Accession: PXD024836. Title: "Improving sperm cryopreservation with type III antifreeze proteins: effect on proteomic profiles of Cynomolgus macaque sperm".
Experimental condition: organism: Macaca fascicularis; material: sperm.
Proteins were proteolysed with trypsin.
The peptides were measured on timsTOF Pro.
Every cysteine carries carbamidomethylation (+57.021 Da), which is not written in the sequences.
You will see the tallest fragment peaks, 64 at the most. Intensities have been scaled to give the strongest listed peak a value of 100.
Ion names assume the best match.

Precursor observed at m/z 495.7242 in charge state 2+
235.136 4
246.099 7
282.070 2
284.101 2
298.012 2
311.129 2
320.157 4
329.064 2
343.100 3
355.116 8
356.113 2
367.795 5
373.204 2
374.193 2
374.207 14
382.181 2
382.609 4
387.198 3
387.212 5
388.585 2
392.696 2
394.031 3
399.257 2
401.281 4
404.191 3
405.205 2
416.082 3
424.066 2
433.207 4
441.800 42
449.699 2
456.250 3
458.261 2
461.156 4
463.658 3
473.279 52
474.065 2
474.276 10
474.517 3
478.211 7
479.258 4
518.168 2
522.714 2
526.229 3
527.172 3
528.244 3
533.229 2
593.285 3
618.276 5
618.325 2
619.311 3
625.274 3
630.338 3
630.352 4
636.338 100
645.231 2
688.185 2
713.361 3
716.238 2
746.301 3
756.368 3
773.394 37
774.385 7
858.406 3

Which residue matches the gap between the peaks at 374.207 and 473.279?
The step is 99.072; valine (V) has residue mass 99.068 and matches it.

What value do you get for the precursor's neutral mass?
989.434 Da, where the mass equals 2 times (m/z − 1.00728).

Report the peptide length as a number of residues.
The peptide has 9 residues.

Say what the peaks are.
y4 374.207, y5 +V 473.279, y6 +Y 636.338, y7 +H 773.394, y7^2 387.212, b3 +GCH 355.116, b4 +Y 518.168, y5-NH3 456.250, y6-NH3 619.311, y7-NH3 756.368, internal-YVG 320.157, internal-CHY 461.156

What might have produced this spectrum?
GCHYVGAAR
Reliability: 0.95